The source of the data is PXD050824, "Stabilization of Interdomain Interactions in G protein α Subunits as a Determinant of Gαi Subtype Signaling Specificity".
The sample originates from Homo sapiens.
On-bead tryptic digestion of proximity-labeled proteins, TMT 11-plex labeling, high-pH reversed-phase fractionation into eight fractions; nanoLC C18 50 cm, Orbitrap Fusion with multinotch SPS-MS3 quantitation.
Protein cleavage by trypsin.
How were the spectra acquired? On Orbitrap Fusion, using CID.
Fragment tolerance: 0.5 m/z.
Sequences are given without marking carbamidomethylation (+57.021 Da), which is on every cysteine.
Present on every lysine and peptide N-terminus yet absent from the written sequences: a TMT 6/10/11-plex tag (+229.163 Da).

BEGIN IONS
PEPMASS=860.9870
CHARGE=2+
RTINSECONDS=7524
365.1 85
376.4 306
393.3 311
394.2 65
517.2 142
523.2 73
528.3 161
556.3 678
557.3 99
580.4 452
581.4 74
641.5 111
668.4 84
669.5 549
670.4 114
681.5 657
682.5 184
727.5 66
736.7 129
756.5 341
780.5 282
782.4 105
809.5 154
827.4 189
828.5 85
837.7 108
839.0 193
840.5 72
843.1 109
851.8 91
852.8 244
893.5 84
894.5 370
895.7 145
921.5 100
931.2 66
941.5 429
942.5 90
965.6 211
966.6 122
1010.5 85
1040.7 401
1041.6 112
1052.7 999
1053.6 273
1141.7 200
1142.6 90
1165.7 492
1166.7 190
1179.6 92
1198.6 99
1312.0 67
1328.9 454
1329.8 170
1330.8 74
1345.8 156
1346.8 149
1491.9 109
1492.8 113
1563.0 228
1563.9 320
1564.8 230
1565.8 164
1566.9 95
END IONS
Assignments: 376.4 is y1+, 393.3 is b1+, 394.2 is b1+ 13C, 523.2 is y2+, 528.3 is a2+, 556.3 is b2+, 557.3 is b2+ 13C, 580.4 is y3+, 581.4 is y3+ 13C, 641.5 is a3+, 669.5 is b3+, 670.4 is b3+ 13C, 681.5 is y4+, 682.5 is y4+ 13C, 756.5 is b4+, 780.5 is y5+, 809.5 is b5-H2O+, 827.4 is b5+, 828.5 is b5+ 13C, 894.5 is y6+, 895.7 is y6+ 13C, 941.5 is b6+, 942.5 is b6+ 13C, 965.6 is y7+, 966.6 is y7+ 13C, 1040.7 is b7+, 1041.6 is b7+ 13C, 1052.7 is y8+, 1053.6 is y8+ 13C, 1141.7 is b8+, 1142.6 is b8+ 13C, 1165.7 is y9+, 1166.7 is y9+ 13C, 1198.6 is b9+, 1328.9 is y10+, 1329.8 is y10+ 13C, 1345.8 is b10+, 1346.8 is b10+ 13C
Peptide: YYISANVTGFK
Confidence in the match: 0.99
Molecular formula: C76[13C]8H127N15[15N]2O21; Monoisotopic mass: 1719.9602 Da; Matched intensity: 76%; Bonds covered: 10 of 10; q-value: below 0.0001; Neutral mass: 1719.959 Da; Residues whose order the peaks leave open: none